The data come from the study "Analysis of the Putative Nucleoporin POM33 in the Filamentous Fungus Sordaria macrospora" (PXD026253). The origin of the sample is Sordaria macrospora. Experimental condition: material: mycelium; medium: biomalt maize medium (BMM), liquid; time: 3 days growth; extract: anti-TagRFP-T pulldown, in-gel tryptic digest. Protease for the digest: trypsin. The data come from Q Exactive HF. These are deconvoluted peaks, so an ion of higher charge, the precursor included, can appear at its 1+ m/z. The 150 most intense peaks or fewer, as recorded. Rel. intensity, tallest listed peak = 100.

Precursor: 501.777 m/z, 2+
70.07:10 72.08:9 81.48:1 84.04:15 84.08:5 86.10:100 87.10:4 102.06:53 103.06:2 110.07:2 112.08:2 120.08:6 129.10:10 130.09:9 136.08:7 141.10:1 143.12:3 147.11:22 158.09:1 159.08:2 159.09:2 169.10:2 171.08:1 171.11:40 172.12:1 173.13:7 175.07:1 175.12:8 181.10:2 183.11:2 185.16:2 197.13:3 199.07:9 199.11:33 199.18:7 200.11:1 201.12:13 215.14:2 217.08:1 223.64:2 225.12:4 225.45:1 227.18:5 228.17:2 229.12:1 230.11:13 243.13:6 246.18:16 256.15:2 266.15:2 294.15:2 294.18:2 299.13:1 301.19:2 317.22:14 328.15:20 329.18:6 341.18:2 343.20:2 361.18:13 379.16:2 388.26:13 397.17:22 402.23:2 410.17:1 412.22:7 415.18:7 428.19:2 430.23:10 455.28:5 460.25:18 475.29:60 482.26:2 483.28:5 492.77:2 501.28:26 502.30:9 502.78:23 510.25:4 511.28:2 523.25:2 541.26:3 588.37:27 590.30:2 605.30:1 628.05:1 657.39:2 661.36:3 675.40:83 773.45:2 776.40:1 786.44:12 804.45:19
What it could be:
* [Formyl]-GLESISAAVK (90%)
Modified residues: formylation on the N-terminus; Calculated mass: 1001.5393 Da; Bond coverage: 8 of 9; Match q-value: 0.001; Protein: Acetyltransferase component of pyruvate dehydrogenase complex (SMACR_09047, A0A8S8ZK53); Location: 342-351; Organism: Sordaria macrospora; Observed mass: 1001.539 Da; Order taken from the database: G1-L2
Labelled peaks: 72.08 [imm V]; 84.04 [imm E-18]; 84.08 [imm K-17]; 86.10 [imm L/I]; 87.10 [imm L/I isotope]; 102.06 [imm E]; 103.06 [imm E isotope]; 129.10 [y1-18]; 130.09 [y1-17]; 147.11 [y1]; 159.08 [int. SA]; 171.11 [a2]; 172.12 [a2 isotope]; 173.13 [int. SI-28]; 181.10 [b2-18]; 183.11 [int. SI-18]; 199.07 [int. ES-18]; 199.11 [b2]; 200.11 [b2 isotope]; 201.12 [int. SI]; 215.14 [int. LE-28]; 217.08 [int. ES]; 225.12 [int. LE-18]; 228.17 [y2-18]; 230.11 [int. SAA]; 243.13 [int. LE]; 246.18 [y2]; 317.22 [y3]; 328.15 [b3]; 329.18 [int. SAAV]; 343.20 [int. ISAA]; 388.26 [y4]; 397.17 [b4-18]; 415.18 [b4]; 475.29 [y5]; 492.77 [precursor-18^2]; 510.25 [b5-18]; 588.37 [y6]; 657.39 [y7-18]; 675.40 [y7]; 786.44 [y8-18]; 804.45 [y8]